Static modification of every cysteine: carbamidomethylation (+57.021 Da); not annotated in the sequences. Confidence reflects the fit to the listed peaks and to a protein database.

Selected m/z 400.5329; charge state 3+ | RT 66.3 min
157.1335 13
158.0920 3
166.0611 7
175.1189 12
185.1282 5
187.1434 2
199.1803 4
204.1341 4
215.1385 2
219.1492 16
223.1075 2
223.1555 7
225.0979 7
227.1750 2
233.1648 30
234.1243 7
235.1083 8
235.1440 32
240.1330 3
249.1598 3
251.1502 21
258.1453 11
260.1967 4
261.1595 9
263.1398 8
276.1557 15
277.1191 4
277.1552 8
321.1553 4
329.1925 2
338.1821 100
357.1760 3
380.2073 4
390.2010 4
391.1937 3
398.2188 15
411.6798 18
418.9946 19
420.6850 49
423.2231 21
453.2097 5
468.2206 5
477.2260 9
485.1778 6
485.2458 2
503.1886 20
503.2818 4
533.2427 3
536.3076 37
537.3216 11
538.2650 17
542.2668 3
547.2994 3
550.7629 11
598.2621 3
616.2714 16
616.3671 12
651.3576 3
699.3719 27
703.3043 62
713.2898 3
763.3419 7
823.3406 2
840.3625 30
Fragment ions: y1 at 175.12; y2 at 338.18; y3 at 453.21; y4 at 616.27; y5 at 703.30; y6 at 840.36; y6(2+) at 420.69; y7(2+) at 477.23; y8(2+) at 550.76; y1-17 at 158.09; y2-17 at 321.16; y4-18 at 598.26; y6-17 at 823.34; y6-18(2+) at 411.68; y7-18(2+) at 468.22; a2 at 219.15; int LH-28 at 223.16; int HS at 225.10; int FL-28 at 233.16; int LH at 251.15; int FL at 261.16; int FLH at 398.22; int HSYD at 503.19
Interpretation: VFLHSYDYR
Confidence in the match: confident, 99%
Competing matches: none
PTMs: none | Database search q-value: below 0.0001 | Source protein: Probable inorganic carbon transporter subunit DabA (dabA, O67026) | Species: Aquifex aeolicus

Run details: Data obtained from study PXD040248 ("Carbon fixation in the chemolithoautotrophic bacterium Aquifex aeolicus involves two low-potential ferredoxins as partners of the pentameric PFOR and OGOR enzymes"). This one is from Aquifex aeolicus. Experimental condition: strain: VF5; material: cells; medium: SME mineral medium with thiosulfate under H2/CO2; time: late exponential phase; extract: total protein extract (5% SDS), S-Trap digestion. The protease used was trypsin. For these measurements the instrument was Q Exactive and fragmentation was done by HCD.